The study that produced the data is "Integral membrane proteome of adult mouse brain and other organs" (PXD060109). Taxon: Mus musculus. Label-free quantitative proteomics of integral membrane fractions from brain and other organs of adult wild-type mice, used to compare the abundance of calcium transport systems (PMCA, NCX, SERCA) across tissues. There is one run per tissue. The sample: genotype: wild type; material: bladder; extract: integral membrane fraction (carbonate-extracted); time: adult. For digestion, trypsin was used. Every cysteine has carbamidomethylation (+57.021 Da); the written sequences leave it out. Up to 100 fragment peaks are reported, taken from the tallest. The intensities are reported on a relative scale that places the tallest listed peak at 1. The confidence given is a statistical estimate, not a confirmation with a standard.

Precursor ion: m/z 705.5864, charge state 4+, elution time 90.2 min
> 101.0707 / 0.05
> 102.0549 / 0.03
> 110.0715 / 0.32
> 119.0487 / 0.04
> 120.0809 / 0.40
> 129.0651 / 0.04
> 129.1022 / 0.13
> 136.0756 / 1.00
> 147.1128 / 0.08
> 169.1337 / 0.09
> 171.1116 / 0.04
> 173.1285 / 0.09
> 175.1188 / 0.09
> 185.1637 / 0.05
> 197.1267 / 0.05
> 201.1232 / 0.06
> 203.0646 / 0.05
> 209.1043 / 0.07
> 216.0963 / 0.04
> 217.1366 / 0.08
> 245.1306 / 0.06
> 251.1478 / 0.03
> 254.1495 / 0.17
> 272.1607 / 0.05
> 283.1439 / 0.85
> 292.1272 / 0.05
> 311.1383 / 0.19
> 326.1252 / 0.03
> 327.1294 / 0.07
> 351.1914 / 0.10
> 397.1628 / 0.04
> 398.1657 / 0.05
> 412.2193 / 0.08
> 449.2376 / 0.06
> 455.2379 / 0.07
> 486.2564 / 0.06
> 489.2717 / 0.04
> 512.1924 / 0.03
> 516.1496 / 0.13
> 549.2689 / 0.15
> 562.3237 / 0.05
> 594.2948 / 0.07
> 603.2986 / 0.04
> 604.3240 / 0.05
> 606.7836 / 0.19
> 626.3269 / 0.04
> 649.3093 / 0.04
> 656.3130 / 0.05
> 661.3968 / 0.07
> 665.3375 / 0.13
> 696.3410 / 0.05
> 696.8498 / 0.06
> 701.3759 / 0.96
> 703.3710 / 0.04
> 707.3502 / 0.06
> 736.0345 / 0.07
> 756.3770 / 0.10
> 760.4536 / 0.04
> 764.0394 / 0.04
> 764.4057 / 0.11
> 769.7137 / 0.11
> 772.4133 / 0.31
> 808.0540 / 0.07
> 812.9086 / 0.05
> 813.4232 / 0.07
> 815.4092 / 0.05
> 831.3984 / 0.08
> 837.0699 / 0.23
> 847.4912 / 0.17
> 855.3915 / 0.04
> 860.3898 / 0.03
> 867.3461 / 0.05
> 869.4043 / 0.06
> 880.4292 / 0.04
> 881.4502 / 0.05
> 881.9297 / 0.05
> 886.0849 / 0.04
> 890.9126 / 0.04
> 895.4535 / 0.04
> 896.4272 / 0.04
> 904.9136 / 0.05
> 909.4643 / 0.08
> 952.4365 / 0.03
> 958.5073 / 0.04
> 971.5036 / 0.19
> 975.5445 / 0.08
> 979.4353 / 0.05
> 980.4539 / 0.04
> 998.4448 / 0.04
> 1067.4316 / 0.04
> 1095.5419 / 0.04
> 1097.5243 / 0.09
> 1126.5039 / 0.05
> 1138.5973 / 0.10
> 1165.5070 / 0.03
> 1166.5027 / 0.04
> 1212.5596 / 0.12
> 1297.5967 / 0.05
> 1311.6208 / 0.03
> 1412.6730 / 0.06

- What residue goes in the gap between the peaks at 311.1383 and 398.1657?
  A residue mass of 87.0320, that of serine (S), matches the observed gap of 87.0274.

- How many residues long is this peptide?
  26 amino acid residues.

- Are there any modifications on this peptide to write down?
  Yes. Modification list: deamidation on N16.

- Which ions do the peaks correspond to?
  175.1188 is y1 | 604.3240 is y5 | 701.3759 is y6 | 351.1914 is y6^2 | 772.4133 is y7 | 909.4643 is y8 | 455.2379 is y8^2 | 1097.5243 is y10 | 549.2689 is y10^2 | 1212.5596 is y11 | 606.7836 is y11^2 | 1311.6208 is y12 | 656.3130 is y12^2 | 1412.6730 is y13 | 756.3770 is y14^2 | 812.9086 is y15^2 | 881.4502 is y16^2 | 736.0345 is y21^3 | 769.7137 is y22^3 | 808.0540 is y23^3 | 837.0699 is y24^3 | 886.0849 is y25^3 | 311.1383 is b2 | 398.1657 is b3 | 283.1439 is a2 | 171.1116 is internal-GL | 173.1285 is internal-VT-28 | 201.1232 is internal-VT | 203.0646 is internal-SD | 209.1043 is internal-HA | 216.0963 is internal-TGG | 251.1478 is internal-HL | 326.1252 is internal-GMH | 397.1628 is internal-GMHA | 110.0715 is imm H | 120.0809 is imm F | 136.0756 is imm Y

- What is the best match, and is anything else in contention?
  YFSDTGGSDKHLVTVN(deam)GMHAPGLCVR, probability 0.99

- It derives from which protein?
  Prostatic spermine-binding protein (Sbp, P15501), residues 118 to 143.

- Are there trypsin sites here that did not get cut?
  Count: 1. Location: after K10.

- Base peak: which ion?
  The peak at m/z 136.0756 comes from imm Y, that is, the immonium ion of tyrosine.